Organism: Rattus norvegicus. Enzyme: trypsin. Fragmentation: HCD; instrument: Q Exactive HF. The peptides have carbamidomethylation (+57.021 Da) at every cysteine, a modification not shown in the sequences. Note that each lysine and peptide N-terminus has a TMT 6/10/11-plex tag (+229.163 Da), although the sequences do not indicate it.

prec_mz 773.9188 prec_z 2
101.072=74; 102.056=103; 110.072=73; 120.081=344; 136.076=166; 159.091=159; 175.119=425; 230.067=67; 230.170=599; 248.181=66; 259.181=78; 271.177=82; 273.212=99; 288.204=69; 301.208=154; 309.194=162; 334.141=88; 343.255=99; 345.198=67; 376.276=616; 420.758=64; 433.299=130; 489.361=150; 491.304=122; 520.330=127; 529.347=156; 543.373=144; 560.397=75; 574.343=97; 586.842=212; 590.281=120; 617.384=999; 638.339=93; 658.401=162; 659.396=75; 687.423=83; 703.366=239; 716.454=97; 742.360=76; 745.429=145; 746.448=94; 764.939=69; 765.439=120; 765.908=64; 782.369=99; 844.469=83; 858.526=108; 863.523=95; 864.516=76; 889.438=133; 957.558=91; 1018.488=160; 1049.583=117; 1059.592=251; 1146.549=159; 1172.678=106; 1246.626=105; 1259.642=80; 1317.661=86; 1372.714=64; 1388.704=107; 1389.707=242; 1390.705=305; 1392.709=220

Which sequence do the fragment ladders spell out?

Precursor record: m/z 773.9188 | charge 2+ | neutral mass 1545.823 Da.

y series, reading in from the C-terminus, initial value water plus a proton (19.018):
y1 175.119: +156.101 = R
y2 288.204: +113.085 = L/I
y4 529.347: +241.143 = a mass that would fit L/I + Q
y6 844.469: +315.122 = a mass that would fit E + W
y7 957.558: +113.089 = L/I
y9 1246.626: +289.068 = a mass that would fit C(+57.02) + E
From the last y ion up to MH+: 300.20 = A with the terminal +229.16

We read the b series from the N-terminus, starting from a proton (1.007):
b1 301.208: +300.201 = A with the terminal +229.16
b3 590.281: +289.073 = a mass that would fit C(+57.02) + E
b4 703.366: +113.085 = L/I
b5 889.438: +186.072 = W
b6 1018.488: +129.050 = E
b7 1146.549: +128.061 = Q
b8 1259.642: +113.093 = L/I
b9 1372.714: +113.072 = L/I
Last b ion to MH+ minus water: 156.11 = R

Sequence with mass gaps: A{289.073}LWEQLLR. L is written for L/I.

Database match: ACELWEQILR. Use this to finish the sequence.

C(cam)E accounts for the 289.073 gap (calc. 289.073).
The peptide's calculated mass is 1545.818 Da.

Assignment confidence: very high, 99%
Fragment assignments: intact tag at 230.170; y1 at 175.119; b4 at 703.366; b6 at 1018.488; b7 at 1146.549; W immonium at 159.091; y4 at 529.347; b1 at 301.208; b5 at 889.438; b3 at 590.281; y9 at 1246.626; E immonium at 102.056; a1 at 273.212; y7 at 957.558; y6 at 844.469; y2-NH3 at 271.177; b8 at 1259.642; Q immonium at 101.072; y2 at 288.204; b9 at 1372.714